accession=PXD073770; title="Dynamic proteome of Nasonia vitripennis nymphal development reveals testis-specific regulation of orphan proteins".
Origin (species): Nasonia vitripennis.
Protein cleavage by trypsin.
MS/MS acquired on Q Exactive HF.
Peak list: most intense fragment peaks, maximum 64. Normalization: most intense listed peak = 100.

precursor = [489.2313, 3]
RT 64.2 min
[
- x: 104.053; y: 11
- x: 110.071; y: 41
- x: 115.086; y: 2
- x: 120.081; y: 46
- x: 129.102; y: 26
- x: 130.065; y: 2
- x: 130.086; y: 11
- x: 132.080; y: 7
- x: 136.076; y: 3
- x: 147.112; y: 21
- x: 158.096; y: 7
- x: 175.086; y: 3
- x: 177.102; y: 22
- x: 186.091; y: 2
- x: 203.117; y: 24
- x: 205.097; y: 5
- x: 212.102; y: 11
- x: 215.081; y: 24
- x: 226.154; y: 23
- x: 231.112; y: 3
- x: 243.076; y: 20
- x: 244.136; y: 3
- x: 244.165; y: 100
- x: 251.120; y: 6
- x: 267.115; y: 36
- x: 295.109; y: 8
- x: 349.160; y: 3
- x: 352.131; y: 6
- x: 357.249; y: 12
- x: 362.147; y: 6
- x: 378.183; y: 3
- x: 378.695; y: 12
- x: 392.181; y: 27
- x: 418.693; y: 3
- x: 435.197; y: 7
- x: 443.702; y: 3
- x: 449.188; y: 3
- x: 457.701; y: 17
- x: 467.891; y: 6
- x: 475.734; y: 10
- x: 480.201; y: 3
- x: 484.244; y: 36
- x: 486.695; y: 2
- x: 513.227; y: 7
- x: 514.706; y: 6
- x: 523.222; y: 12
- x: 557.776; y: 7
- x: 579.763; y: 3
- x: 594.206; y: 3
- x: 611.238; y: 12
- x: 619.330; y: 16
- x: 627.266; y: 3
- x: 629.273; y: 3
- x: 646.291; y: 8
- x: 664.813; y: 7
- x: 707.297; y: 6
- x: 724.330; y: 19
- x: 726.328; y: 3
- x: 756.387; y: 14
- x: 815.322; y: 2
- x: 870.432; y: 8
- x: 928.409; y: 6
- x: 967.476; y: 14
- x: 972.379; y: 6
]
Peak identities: immonium M = 104.053, immonium H = 110.071, immonium F = 120.081, y1-H2O = 129.102, y1-NH3 = 130.086, y1 = 147.112, internal-FG-CO = 177.102, internal-FG = 205.097, internal-PN = 212.102, y2-H2O = 226.154, b2-CH4SO = 231.112, y2 = 244.165, a2 = 267.115, b2 = 295.109, internal-PNH = 349.160, b3 = 352.131, y3 = 357.249, y6(2+) = 378.695, y8-NH3(2+) = 475.734, internal-PNHM = 480.201, y8(2+) = 484.244, internal-HMML = 513.227, y9(2+) = 557.776, internal-PNHMM = 611.238, y5 = 619.330, b6-CH4SO = 646.291, y6 = 756.387, y7 = 870.432, y8 = 967.476
Top candidate: M[Oxidation]FGFPNHMMLPK (very high)
Formula: C67H100N16O15S3
Monoisotopic mass: 1464.6716 Da
Mass error: +0.3 ppm
Matched intensity: 67%
Bond coverage: 9 of 11
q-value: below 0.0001
Residues the ladder does not order: M1-F2